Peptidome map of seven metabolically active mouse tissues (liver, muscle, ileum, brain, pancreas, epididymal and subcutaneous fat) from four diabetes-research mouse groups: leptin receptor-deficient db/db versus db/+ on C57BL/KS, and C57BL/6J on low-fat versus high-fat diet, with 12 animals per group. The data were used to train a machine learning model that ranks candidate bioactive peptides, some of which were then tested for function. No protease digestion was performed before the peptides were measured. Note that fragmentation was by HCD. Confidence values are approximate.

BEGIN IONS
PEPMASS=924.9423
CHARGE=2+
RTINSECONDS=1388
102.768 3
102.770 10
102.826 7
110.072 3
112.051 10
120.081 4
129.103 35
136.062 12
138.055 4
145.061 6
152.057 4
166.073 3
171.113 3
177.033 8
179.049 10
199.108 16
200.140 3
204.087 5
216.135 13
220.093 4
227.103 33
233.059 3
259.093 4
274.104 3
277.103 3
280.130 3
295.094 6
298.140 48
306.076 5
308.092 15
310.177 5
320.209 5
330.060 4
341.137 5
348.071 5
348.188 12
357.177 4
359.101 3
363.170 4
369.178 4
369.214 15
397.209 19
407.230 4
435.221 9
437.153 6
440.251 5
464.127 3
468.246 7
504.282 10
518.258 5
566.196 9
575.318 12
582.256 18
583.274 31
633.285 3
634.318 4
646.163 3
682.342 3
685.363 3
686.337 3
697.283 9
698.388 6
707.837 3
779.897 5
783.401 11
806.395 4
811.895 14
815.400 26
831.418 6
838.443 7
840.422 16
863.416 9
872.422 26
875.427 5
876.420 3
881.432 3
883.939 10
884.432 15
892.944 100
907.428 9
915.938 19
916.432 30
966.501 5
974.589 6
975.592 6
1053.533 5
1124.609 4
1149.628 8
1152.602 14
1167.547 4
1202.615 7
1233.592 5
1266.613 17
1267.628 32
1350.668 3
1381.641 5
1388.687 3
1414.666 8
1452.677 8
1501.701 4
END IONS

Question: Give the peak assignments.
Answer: 220.093 -> y2 +NS, 348.188 -> y3 +K, 435.221 -> y4 +S, 582.256 -> y5 +M[Oxidation], 697.283 -> y6 +D, 1167.547 -> y10, 1266.613 -> y11 +V, 1381.641 -> y12 +D, 1452.677 -> y13 +A, 811.895 -> y15++ +AV, 876.420 -> y16++ +E, 227.103 -> b2 +PE, 298.140 -> b3 +A, 397.209 -> b4 +V, 468.246 -> b5 +A, 583.274 -> b6 +D, 682.342 -> b7 +V, 838.443 -> b8 +R, 966.501 -> b9 +Q, 1053.533 -> b10 +S, 1152.602 -> b11 +V, 1267.628 -> b12 +D, 634.318 -> b12++, 1414.666 -> b13 +M[Oxidation], 707.837 -> b13++, 1501.701 -> b14 +S, 815.400 -> b15++ +K, 872.422 -> b16++ +N, 518.258 -> y5-CH4SO, 633.285 -> y6-CH4SO, 1202.615 -> y11-CH4SO, 1388.687 -> y13-CH4SO, 779.897 -> y15-CH4SO++, 280.130 -> b3-H2O, 1350.668 -> b13-CH4SO, 806.395 -> b15-H2O++, 863.416 -> b16-H2O++, 199.108 -> a2, 369.214 -> a4, 440.251 -> a5, 1124.609 -> a11, 892.944 -> precursor-CH4SO++, 915.938 -> precursor-H2O++, 916.432 -> precursor-NH3++, 171.113 -> AV internal, 216.135 -> SK internal, 357.177 -> AVAD internal, 363.170 -> M[Oxidation]SK internal

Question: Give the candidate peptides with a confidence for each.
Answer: PEAVADVRQSVDM[Oxidation]SKNS
Match probability: 99%
Could also be: none

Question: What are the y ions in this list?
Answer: y2, y3, y4, y5, y6, y10, y11, y12, y13, y15 and y16.

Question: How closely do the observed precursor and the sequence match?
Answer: Expected m/z 924.9414; deviation +0.9 ppm.